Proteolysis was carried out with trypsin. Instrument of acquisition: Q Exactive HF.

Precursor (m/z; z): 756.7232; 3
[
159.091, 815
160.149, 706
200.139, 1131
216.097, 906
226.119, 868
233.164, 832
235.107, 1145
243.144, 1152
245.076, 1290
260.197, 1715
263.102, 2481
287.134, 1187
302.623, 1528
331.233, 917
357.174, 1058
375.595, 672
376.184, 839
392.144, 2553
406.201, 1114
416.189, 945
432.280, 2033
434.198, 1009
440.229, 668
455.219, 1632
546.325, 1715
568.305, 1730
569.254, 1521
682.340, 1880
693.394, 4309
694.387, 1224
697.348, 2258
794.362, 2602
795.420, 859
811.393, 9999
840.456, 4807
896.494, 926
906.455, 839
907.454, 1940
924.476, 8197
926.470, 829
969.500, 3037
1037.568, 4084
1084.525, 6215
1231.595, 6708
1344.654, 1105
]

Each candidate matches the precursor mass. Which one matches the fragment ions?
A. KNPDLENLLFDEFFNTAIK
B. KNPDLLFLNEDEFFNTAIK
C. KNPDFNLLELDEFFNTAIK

A. Count of matched b and y ions: 17 for A, 11 for B and 10 for C.

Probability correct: 0.99
What each peak is: 260.197 y2; 331.233 y3; 432.280 y4; 546.325 y5; 693.394 y6; 840.456 y7; 969.500 y8; 1084.525 y9; 1231.595 y10; 243.144 b2; 455.219 b4; 568.305 b5; 697.348 b6; 811.393 b7; 406.201 b7^2; 924.476 b8; 1037.568 b9; 226.119 b2-NH3; 794.362 b7-NH3; 906.455 b8-H2O; 907.454 b8-NH3; 216.097 NT internal; 235.107 FD-CO internal; 245.076 DE internal; 263.102 FD internal; 287.134 NTA internal; 357.174 LEN internal; 376.184 LFD internal; 392.144 FDE internal; 569.254 PDLEN internal; 682.340 PDLENL internal